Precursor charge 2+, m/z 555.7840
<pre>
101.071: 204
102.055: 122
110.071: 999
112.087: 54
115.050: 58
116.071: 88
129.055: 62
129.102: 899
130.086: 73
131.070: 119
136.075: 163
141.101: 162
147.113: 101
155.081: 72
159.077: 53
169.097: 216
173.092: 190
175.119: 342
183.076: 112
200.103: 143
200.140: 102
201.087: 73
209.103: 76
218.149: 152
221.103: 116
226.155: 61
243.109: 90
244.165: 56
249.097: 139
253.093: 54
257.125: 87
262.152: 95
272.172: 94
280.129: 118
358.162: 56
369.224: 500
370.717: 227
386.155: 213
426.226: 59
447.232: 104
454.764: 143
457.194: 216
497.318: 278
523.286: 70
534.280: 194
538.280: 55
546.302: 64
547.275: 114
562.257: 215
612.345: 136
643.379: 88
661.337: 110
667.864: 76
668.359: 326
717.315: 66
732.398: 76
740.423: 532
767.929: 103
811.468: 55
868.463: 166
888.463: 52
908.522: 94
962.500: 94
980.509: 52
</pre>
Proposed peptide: (+43.01)-AQQQDKPPR
Certainty: good, 85%
Chemical formula: C45H75N17O16
Precursor mass error: -3.9 ppm
Protein match: Protein PRRC2A (Prrc2a, Q7TSC1)
Location: 1243-1251
Peak labels: 175.119 y1 +R | 272.172 y2 +P | 369.224 y3 +P | 497.318 y4 +K | 612.345 y5 +D | 868.463 y7 +QQ | 115.050 b1 +(+43.01)-A | 243.109 b2 +Q | 426.226 y7-17^2 | 547.275 precursor-17^2 | 101.071 imm(Q) | 112.087 imm(R-17)

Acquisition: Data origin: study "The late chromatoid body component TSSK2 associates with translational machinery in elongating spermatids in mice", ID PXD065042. Material from Mus musculus was analysed. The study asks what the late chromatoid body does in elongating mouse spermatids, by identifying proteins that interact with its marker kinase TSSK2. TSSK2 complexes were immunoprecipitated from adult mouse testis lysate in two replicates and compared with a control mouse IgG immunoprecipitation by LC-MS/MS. Conditions of this sample: strain: C57BL/6; material: testis lysate; treatment: anti-TSSK2 immunoprecipitation; extract: co-immunoprecipitation on Protein G beads. Proteins were subjected to digestion with trypsin. Fragmentation was carried out by HCD, with Q Exactive HF as the instrument.